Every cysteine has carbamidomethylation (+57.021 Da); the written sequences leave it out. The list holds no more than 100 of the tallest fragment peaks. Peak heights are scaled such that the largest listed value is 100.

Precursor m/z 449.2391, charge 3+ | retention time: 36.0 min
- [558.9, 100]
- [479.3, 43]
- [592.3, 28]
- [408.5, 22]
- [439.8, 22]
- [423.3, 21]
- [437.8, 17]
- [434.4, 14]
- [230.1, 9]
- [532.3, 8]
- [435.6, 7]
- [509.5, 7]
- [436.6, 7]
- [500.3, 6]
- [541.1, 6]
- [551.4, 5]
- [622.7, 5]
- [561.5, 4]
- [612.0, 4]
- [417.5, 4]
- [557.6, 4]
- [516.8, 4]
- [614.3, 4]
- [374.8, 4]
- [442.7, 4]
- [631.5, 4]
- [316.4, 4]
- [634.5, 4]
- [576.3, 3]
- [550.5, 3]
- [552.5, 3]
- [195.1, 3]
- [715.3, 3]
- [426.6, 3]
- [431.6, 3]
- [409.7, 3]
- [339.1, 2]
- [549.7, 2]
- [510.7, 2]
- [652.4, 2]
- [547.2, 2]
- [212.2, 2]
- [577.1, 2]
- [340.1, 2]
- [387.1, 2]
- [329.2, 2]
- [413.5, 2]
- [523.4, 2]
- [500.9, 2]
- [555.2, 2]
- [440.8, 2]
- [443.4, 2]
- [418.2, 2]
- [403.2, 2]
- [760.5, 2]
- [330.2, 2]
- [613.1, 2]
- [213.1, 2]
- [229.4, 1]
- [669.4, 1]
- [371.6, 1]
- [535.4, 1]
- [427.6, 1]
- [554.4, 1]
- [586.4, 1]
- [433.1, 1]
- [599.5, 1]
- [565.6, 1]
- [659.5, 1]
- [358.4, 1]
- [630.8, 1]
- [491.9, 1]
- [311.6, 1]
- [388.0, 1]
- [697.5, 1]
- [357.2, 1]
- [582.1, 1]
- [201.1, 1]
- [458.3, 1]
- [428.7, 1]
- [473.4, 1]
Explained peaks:
m/z 558.9: y9++
m/z 230.1: b2+
m/z 532.3: y4+
m/z 509.5: y8++
m/z 631.5: y5+
m/z 316.4: y5++
m/z 715.3: b6+
Top hit: TQVEQEVEHLK[Label:13C(6)]
Certainty: confident, 99%
Mods: a heavy SILAC label on K11; Precursor mass error: -1.9 ppm; Intensity explained: 29%; Protein match: Optineurin (Optn, Q8K3K8); Residues: 144-154; Order taken from the database: T1-Q2, E4-E6, E8-K11

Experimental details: Derived from Mus musculus. Conditions of this sample: strain: TtT/GF; material: cultured cells; silac mix: vehicle (light) and TGFβ (heavy); fraction: fraction 5. Digestion protease: trypsin. The mass spectrometer used for acquisition was LTQ Orbitrap. Fragment tolerance: 0.5 m/z.